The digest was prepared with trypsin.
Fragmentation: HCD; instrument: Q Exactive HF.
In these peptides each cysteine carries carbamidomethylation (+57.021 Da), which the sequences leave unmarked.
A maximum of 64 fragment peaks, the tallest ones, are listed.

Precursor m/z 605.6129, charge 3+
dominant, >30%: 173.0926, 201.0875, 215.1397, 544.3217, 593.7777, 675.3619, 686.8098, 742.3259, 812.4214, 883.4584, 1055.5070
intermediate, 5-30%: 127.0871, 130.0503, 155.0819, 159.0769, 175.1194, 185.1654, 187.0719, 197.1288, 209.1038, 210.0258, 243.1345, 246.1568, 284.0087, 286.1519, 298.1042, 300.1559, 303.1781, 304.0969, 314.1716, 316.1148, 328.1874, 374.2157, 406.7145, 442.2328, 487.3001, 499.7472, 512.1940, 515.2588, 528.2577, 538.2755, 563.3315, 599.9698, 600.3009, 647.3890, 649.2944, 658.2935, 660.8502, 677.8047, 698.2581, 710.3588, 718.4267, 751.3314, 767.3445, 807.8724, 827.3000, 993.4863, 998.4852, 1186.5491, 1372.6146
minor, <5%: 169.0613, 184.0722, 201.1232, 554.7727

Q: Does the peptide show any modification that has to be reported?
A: No reportable modification.

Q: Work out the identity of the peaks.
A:
  159.08 int. EG-CO
  169.06 int. EG-H2O
  173.09 a2
  175.12 y1
  187.07 int. EG
  201.09 b2
  209.10 int. AH
  215.14 int. EI-CO
  243.13 int. EI
  246.16 y2
  298.10 int. EGE-H2O
  300.16 int. IEG
  304.10 int. MGD
  314.17 b3
  316.11 int. EGE
  374.22 y3
  406.71 y7^2+
  442.23 y8^2+
  487.30 y4
  499.75 y9^2+
  528.26 y10^2+
  544.32 y5
  593.78 y11^2+
  649.29 y12-H2O^2+
  658.29 y12^2+
  675.36 y6
  677.80 y13-H2O^2+
  686.81 y13^2+
  742.33 y14-H2O^2+
  751.33 y14^2+
  807.87 y15^2+
  812.42 y7
  883.46 y8
  998.49 y9
  1055.51 y10
  1186.55 y11
  1372.61 y13

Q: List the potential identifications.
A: AEIEGEMGDAHMGLQAR (99%)

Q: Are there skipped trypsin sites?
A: None.